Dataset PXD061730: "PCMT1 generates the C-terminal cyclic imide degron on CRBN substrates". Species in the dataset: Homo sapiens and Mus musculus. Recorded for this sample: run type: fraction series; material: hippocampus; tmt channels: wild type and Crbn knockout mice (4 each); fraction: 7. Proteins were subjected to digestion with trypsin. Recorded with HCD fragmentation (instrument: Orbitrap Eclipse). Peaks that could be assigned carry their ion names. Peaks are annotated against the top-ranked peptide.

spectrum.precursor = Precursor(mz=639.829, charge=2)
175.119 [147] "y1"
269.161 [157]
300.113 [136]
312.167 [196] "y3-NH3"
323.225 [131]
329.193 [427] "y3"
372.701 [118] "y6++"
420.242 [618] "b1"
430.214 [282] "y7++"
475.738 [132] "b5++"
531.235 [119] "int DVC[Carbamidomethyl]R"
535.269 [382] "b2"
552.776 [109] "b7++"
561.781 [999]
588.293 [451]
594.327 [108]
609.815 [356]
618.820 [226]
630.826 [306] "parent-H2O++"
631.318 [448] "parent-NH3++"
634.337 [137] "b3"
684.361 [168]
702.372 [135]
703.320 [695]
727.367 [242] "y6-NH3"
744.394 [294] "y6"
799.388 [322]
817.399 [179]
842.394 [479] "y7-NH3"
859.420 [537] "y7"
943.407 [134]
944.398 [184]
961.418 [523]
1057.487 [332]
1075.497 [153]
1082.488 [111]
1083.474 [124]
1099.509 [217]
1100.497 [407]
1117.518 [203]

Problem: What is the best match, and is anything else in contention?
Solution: [TMTpro]-N[Deamidated]DVC[Carbamidomethyl]RPGR
Probability correct: 98%